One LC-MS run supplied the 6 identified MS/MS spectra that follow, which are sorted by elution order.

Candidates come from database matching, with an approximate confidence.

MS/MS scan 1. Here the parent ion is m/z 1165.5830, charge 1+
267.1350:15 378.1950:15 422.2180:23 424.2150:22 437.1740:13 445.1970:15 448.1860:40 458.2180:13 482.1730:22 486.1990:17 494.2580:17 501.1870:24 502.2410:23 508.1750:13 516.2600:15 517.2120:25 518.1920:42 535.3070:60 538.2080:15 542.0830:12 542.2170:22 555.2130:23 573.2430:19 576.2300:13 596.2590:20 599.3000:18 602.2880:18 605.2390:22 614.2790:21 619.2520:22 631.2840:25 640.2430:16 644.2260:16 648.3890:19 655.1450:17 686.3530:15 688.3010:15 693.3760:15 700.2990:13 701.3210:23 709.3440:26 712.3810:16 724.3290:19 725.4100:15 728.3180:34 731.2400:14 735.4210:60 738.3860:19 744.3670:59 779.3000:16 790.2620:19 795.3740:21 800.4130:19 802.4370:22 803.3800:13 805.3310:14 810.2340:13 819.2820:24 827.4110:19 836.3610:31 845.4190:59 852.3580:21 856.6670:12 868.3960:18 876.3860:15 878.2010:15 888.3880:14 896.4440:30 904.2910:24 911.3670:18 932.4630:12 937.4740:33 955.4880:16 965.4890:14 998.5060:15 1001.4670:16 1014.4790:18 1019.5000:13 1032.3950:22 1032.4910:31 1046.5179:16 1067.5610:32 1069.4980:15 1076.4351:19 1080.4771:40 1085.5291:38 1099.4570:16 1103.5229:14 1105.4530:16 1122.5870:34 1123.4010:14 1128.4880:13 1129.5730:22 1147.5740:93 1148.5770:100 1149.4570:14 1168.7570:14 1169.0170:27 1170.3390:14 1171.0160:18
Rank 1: EVSDSLLTSSK
Confidence: confident
Modifications: none | Monoisotopic mass: 1164.5874 Da | Bonds covered: 8 of 10 | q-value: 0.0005
Annotation: y4 422.2180, y5 535.3070, y6 648.3890, y7 735.4210, y9 937.4740, b5 518.1920, b6 631.2840, b7 744.3670, b8 845.4190, b9 932.4630, b10 1019.5000, b8-H2O 827.4110, b10-H2O 1001.4670, precursor-H2O 1147.5740, precursor-NH3 1148.5770

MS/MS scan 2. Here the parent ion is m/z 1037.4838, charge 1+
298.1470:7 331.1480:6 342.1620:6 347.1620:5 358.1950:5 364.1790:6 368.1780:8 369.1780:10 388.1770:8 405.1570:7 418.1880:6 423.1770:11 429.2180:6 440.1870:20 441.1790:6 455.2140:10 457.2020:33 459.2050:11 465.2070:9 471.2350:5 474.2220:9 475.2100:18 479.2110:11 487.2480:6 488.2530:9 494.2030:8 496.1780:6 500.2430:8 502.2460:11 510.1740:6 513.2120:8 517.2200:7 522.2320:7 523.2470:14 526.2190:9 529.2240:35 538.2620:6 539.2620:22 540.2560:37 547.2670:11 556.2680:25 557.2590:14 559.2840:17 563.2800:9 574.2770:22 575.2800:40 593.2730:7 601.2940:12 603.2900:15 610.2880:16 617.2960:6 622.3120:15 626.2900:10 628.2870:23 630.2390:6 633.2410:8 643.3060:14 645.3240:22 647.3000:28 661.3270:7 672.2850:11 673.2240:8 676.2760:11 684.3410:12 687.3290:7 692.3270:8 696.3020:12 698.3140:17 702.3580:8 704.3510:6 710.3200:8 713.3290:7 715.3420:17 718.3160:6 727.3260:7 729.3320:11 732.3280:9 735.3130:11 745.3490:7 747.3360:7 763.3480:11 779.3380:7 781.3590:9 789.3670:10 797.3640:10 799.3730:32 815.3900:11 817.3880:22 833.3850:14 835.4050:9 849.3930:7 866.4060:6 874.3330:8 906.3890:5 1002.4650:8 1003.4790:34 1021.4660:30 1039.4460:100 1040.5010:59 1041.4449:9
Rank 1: STASQVASTW
Confidence: confident
Modifications: none | Monoisotopic mass: 1036.4825 Da | Bonds covered: 7 of 9 | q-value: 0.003
Annotation: y5 563.2800, y8 849.3930, b4 347.1620, b5 475.2100, b6 574.2770, b7 645.3240, b8 732.3280, b9 833.3850, b5-H2O 457.2020, b6-H2O 556.2680, b6-NH3 557.2590, b7-NH3 628.2870, b8-NH3 715.3420, b9-H2O 815.3900, a8 704.3510

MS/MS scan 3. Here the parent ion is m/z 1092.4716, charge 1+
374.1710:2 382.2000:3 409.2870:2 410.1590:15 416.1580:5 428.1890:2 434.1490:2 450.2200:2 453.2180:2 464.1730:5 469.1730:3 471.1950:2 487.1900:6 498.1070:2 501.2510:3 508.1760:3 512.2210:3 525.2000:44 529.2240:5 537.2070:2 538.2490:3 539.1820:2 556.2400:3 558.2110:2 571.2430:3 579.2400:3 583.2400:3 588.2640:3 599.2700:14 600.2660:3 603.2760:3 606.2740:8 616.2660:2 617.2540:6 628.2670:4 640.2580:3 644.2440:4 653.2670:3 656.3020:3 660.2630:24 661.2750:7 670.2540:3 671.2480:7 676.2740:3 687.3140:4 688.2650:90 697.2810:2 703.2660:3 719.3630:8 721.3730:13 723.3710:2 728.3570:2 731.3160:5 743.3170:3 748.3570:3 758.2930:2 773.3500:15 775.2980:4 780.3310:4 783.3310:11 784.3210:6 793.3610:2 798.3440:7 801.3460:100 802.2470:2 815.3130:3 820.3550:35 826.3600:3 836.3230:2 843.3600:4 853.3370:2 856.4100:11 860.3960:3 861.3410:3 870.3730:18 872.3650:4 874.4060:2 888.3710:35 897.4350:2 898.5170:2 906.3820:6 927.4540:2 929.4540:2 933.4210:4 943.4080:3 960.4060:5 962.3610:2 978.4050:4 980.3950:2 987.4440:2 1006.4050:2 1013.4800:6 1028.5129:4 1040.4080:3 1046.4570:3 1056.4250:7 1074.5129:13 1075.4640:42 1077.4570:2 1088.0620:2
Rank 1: NSAHDYISW
Confidence: confident
Modifications: none | Monoisotopic mass: 1091.4672 Da | Bonds covered: 6 of 8 | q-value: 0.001
Annotation: y6 820.3550, y8 978.4050, b5 525.2000, b6 688.2650, b7 801.3460, b8 888.3710, y8-H2O 960.4060, b5-NH3 508.1760, b6-H2O 670.2540, b6-NH3 671.2480, b7-H2O 783.3310, b7-NH3 784.3210, b8-H2O 870.3730, a6 660.2630, a7 773.3500, internal-HDY 416.1580, internal-AHDY 487.1900, a6 isotope 661.2750

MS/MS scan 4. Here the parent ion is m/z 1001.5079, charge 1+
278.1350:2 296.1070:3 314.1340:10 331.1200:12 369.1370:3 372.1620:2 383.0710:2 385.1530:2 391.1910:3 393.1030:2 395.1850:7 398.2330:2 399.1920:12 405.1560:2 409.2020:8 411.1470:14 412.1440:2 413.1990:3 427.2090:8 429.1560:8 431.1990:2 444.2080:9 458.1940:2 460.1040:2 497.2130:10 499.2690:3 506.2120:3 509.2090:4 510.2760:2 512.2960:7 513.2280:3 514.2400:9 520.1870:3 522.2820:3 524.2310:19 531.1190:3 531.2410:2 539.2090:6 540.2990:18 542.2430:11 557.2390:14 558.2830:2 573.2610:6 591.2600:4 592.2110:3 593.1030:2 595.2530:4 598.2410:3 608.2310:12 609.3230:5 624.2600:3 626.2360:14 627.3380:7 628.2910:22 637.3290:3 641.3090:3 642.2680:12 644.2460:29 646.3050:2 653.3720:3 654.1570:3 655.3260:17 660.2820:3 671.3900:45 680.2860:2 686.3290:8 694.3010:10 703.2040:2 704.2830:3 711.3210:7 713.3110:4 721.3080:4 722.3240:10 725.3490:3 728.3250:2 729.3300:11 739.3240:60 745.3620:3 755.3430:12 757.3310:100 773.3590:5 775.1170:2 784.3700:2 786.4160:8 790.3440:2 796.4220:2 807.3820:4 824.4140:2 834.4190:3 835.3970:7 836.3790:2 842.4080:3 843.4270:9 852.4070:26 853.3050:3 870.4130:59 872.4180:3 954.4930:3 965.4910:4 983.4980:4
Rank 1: SQDPESLLL
Confidence: confident
Modifications: none | Monoisotopic mass: 1000.5077 Da | Bonds covered: 5 of 8 | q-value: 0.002
Annotation: y6 671.3900, y7 786.4160, b3 331.1200, b6 644.2460, b7 757.3310, b8 870.4130, b4-NH3 411.1470, b5-H2O 539.2090, b6-H2O 626.2360, b7-H2O 739.3240, b8-H2O 852.4070, a7 729.3300, a8 842.4080, precursor-H2O 983.4980, internal-PES 314.1340, internal-PESL 427.2090, internal-DPES 429.1560, internal-PESLL 540.2990, b4-NH3 isotope 412.1440

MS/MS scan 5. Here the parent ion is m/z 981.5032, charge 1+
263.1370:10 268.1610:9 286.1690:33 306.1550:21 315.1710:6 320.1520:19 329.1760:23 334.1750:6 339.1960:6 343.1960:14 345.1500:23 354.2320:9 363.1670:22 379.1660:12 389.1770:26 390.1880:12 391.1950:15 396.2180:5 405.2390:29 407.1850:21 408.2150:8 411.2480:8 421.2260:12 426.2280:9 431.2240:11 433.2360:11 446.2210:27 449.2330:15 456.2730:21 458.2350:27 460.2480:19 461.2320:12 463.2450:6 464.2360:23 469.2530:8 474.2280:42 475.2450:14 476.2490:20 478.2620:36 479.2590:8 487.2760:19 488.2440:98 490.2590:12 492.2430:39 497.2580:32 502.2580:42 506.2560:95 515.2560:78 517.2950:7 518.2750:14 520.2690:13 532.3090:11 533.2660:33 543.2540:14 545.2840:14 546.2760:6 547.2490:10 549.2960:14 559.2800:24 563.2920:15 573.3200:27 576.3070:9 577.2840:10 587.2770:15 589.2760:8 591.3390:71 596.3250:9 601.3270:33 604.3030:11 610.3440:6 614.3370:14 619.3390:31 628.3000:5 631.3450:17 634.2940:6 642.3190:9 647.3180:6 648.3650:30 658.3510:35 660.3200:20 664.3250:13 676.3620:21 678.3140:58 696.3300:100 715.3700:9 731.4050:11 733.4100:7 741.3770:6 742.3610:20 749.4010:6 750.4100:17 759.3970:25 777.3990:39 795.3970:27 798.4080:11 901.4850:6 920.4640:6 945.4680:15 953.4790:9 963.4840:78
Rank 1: SVVYGIGTW
Confidence: confident
Modifications: none | Monoisotopic mass: 980.4967 Da | Bonds covered: 7 of 8 | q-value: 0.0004
Annotation: y3 363.1670, y4 476.2490, y5 533.2660, y6 696.3300, y7 795.3970, b3 286.1690, b4 449.2330, b5 506.2560, b6 619.3390, b7 676.3620, b8 777.3990, y3-H2O 345.1500, y4-H2O 458.2350, y5-H2O 515.2560, y6-H2O 678.3140, b4-H2O 431.2240, b5-H2O 488.2440, b6-H2O 601.3270, b7-H2O 658.3510, b8-H2O 759.3970, a5 478.2620, a6 591.3390, a7 648.3650, precursor-H2O 963.4840, internal-VY 263.1370, internal-VYG 320.1520, internal-GIGT 329.1760, internal-YGI 334.1750, internal-YGIG 391.1950, internal-VYGI 433.2360, a5 isotope 479.2590

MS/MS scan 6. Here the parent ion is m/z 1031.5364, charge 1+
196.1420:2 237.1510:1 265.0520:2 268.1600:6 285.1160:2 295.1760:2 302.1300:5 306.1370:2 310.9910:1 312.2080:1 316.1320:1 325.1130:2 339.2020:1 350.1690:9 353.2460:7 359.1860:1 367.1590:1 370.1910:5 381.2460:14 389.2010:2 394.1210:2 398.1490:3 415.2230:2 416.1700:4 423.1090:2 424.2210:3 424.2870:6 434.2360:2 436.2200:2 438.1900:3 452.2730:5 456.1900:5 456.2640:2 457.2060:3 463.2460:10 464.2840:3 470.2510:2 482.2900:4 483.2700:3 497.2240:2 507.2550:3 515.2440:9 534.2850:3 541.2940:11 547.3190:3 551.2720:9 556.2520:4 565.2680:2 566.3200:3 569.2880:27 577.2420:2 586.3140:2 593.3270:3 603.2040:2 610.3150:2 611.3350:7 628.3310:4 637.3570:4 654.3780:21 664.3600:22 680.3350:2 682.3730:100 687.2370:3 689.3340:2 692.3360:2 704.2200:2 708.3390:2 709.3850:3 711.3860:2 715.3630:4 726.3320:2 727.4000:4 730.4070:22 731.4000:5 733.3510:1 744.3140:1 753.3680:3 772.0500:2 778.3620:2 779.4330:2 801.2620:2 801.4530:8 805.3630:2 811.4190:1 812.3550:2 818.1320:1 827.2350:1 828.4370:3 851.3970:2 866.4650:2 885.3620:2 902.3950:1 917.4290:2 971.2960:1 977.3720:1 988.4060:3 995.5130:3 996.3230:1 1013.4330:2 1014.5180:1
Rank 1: TEAPGLIPSF
Confidence: confident
Modifications: none | Monoisotopic mass: 1030.5335 Da | Bonds covered: 7 of 9 | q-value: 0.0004
Annotation: y3 350.1690, y4 463.2460, y7 730.4070, y8 801.4530, b3 302.1300, b5 456.1900, b6 569.2880, b7 682.3730, b8 779.4330, b9 866.4650, b5-H2O 438.1900, b6-H2O 551.2720, b7-H2O 664.3600, a6 541.2940, a7 654.3780, precursor-NH3 1014.5180, internal-PGL 268.1600, internal-APGL 339.2020, internal-PGLI 381.2460, y7 isotope 731.4000
Looks chimeric with: DNSVVIVTW (1+), giving b4 416.1700, b5 515.2440, b6 628.3310, b7 727.4000, b8 828.4370

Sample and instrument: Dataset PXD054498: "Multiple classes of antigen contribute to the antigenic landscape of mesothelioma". The origin of the sample is Homo sapiens. The sample: material: pleural effusion cells; clinical group: epithelioid malignant pleural mesothelioma; extract: HLA class I peptides (W6/32 immunoprecipitation). The samples were not digested with a protease. Tandem mass spectra were obtained on Bruker Daltonics timsTOF series.